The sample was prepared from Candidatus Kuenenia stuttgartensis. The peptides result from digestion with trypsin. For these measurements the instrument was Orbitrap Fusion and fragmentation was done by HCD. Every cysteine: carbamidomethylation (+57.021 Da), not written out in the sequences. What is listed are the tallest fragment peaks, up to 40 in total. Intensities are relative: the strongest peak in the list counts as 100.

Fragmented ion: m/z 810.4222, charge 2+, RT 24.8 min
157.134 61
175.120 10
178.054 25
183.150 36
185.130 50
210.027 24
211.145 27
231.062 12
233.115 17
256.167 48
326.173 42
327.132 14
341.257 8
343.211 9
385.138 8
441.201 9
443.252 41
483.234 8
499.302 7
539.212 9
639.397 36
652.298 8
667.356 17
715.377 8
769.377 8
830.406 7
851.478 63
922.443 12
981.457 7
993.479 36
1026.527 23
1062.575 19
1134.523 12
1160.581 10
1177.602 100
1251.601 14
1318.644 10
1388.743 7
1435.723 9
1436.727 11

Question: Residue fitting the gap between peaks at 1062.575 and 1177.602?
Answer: The distance between the peaks is 115.027, which fits the residue mass of aspartate (D), 115.027.

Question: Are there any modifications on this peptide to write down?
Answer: No, nothing to report.

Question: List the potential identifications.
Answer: AIAINRPDPNDPIDV
Estimated probability: 99%

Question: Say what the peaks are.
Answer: {"157.134": "a2", "183.150": "internal-PI-CO", "185.130": "b2", "211.145": "internal-PI", "233.115": "y2", "256.167": "b3", "326.173": "internal-DPI", "327.132": "internal-DPN", "441.201": "internal-DPID", "443.252": "y4", "483.234": "internal-NRPD", "539.212": "internal-PDPND", "639.397": "b6", "652.298": "internal-PNDPID", "769.377": "y7", "851.478": "b8", "981.457": "y9", "1062.575": "b10", "1160.581": "b11-NH3", "1177.602": "b11", "1251.601": "y11", "1435.723": "y13", "1436.727": "y13 M+1"}